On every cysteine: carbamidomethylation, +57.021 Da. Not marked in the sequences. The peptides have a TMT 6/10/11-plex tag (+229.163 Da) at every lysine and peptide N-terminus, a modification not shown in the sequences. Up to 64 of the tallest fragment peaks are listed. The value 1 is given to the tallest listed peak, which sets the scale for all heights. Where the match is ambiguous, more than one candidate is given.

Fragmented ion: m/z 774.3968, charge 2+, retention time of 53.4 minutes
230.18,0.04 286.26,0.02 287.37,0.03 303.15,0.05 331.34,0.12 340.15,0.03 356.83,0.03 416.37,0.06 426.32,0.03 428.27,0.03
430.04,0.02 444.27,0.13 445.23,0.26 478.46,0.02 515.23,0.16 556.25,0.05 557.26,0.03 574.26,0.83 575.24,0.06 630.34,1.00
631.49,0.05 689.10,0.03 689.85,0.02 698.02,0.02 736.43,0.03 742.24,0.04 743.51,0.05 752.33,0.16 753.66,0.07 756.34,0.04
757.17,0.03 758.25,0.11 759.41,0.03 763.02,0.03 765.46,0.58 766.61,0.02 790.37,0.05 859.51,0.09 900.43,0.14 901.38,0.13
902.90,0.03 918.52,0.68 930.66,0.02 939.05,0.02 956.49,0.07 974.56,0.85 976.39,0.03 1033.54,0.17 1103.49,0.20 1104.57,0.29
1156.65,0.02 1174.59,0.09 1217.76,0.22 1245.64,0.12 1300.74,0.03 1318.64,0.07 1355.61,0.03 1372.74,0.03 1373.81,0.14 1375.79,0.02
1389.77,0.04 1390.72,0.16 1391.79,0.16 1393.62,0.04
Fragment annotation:
* 445.23 = y4
* 574.26 = y5 +E
* 790.37 = y7 +TD
* 918.52 = y8 +Q
* 1033.54 = y9 +D
* 1104.57 = y10 +A
* 1217.76 = y11 +L
* 331.34 = b1 +T
* 444.27 = b2 +L
* 515.23 = b3 +A
* 630.34 = b4 +D
* 758.25 = b5 +Q
* 859.51 = b6 +T
* 974.56 = b7 +D
* 1103.49 = b8 +E
* 1174.59 = b9 +A
* 1245.64 = b10 +A
* 1373.81 = b11 +Q
* 286.26 = y2-NH3
* 428.27 = y4-NH3
* 556.25 = y5-H2O
* 900.43 = y8-H2O
* 426.32 = b2-H2O
* 956.49 = b7-H2O
* 1156.65 = b9-H2O
* 1355.61 = b11-H2O
* 416.37 = a2
* 765.46 = p-H2O^2
* 575.24 = y5 M+1
* 631.49 = b4 M+1
* 759.41 = b5 M+1
ID: TLADQTDEAAQR
Assignment confidence: very strong, 99%
Molecular formula: C60[13C]4H107N18[15N]O25 | Error: +0.0 ppm | Share of listed intensity explained: 81% | Backbone bonds with an ion: 11 of 11 | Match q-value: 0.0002 | Protein match: Uncharacterized protein (PAPYR_5296, A0ABQ8UHS0) | Protein positions: 896-907 | Measured neutral mass: 1546.779 Da

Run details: In terms of species, the sample is from Paratrimastix pyriformis. Sample details: material: cells; tmt channels: differential centrifugation subcellular fractions (LOPIT). Protease for the digest: trypsin. Note that the data were acquired on Orbitrap Fusion with CID fragmentation. Fragments were measured at unit resolution, so match them within 0.5 m/z.